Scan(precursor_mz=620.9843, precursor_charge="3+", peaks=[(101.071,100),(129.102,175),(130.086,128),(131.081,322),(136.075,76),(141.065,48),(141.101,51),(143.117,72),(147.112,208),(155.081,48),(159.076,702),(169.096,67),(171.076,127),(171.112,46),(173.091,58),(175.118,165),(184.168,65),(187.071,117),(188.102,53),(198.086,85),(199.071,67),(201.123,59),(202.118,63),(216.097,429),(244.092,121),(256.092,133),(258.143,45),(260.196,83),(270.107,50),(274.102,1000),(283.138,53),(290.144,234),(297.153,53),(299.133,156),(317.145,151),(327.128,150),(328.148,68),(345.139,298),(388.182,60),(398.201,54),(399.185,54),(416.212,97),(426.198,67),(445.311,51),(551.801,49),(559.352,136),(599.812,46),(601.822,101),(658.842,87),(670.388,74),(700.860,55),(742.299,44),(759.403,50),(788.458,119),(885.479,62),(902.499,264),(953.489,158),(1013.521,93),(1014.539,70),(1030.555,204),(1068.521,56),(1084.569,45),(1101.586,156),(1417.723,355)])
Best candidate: TGDAVTNTAQNTQNK[Carbamidomethyl]IK
Confidence in the match: probable
PTMs: carbamidomethylation on K15
Bonds covered: 14 of 16
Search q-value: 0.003
Order taken from the database: T1-G2, T12-Q13
Assignments: 147.11 (y(1) +K); 260.20 (y(2) +I); 445.31 (y(3) +K[Carbamidomethyl]); 559.35 (y(4) +N); 788.46 (y(6) +TQ); 902.50 (y(7) +N); 1030.56 (y(8) +Q); 1101.59 (y(9) +A); 601.82 (y(10)++ +T); 658.84 (y(11)++ +N); 1417.72 (y(12) +T); 159.08 (b(2) +TG); 274.10 (b(3) +D); 345.14 (b(4) +A); 129.10 (y(1)-H2O); 130.09 (y(1)-NH3); 670.39 (y(5)-NH3); 885.48 (y(7)-NH3); 1013.52 (y(8)-NH3); 1084.57 (y(9)-NH3); 700.86 (y(12)-NH3++); 141.07 (b(2)-H2O); 256.09 (b(3)-H2O); 327.13 (b(4)-H2O); 426.20 (b(5)-H2O); 131.08 (a(2)); 317.15 (a(4)); 143.12 (int(AV-CO)); 155.08 (int(TA-H2O)); 171.11 (int(AV)); 173.09 (int(TA)); 187.07 (int(DA)); 188.10 (int(TN-CO)); 198.09 (int(TN-H2O)); 201.12 (int(VT)); 216.10 (int(TN)); 244.09 (int(GDA)); 388.18 (int(TNTA)); 416.21 (int(VTNT)); 101.07 (immonium Q)

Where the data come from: The proteins were cleaved with trypsin. The experiment used Q Exactive as its mass spectrometer. Processing: isotope clusters collapsed and converted to charge 1; other peaks left as measured.